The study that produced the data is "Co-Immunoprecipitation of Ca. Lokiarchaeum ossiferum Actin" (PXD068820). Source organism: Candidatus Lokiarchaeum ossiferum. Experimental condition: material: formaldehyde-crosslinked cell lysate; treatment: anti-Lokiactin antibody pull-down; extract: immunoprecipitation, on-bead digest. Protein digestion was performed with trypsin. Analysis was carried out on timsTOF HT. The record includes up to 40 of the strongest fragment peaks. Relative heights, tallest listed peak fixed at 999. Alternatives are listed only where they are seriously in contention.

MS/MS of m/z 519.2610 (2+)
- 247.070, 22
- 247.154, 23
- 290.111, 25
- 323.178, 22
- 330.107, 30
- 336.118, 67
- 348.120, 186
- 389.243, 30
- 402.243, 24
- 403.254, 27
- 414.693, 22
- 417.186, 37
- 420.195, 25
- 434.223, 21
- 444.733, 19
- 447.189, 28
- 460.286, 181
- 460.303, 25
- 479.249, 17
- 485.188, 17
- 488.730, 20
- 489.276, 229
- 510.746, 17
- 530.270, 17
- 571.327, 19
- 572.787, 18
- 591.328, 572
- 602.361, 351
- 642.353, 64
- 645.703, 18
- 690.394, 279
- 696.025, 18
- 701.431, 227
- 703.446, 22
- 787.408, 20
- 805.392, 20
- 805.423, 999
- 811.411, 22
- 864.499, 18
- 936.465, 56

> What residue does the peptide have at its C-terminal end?
The residue is arginine (R).

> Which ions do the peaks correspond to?
  389.243 y3 +ITR
  460.286 y4 +A
  591.328 y5 +M
  690.394 y6 +V
  805.423 y7 +D
  936.465 y8 +M
  348.120 b3 +TMD
  447.189 b4 +V
  787.408 y7-H2O
  330.107 b3-H2O
  510.746 precursor-NH3^2+

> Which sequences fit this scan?
TMDVMAITR [0.99]

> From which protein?
PCI domain-containing protein (NEF87_003698, A0ABY6HV68), residues 602 to 610.

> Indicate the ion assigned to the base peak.
The peak at m/z 805.423 is assigned to y7, which represents the last 7 residues (DVMAITR), charge 1+.

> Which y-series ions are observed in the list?
y3, y4, y5, y6, y7 and y8.

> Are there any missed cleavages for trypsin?
Count: 0.